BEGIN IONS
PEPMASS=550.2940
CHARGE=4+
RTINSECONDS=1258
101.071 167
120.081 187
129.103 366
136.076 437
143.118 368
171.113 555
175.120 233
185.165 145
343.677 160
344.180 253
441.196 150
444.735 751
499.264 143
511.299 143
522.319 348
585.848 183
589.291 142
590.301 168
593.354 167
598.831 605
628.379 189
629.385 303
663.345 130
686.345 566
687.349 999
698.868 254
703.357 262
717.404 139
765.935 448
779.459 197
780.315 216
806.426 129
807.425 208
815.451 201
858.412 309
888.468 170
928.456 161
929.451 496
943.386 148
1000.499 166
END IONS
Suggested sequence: RVDQFGVAEPVIQQQGRDR - 0.90
Mods: none | Elemental formula: C93H152N32O30 | Calculated mass: 2197.1352 Da | Mass error: +5.3 ppm | Matched intensity: 17% | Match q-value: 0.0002 | Protein: Protein translocase subunit SecD (secD, A0A1M6H7R8) | Order not fixed by the main ion series: R1-Q4, F5-G6, P10-D18
Identified fragments: imm. Q = 101.071, b2-NH3 2+ = 120.081, y1 = 175.120, b4 = 499.264, y10 2+ = 598.831, y11 2+ = 663.345, y12 2+ = 698.868, b6 = 703.357

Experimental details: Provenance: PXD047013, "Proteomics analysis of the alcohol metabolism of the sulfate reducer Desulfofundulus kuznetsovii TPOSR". Sample: Desulfofundulus sp. TPOSR. Experimental condition: strain: TPOSR (DSM 110707); genome: GCF_011393055.1; material: cells; treatment: lactate (20 mM) as electron donor; time: mid-exponential phase. Digested with trypsin. MS instrument: Orbitrap Exploris 480 | fragmentation: HCD.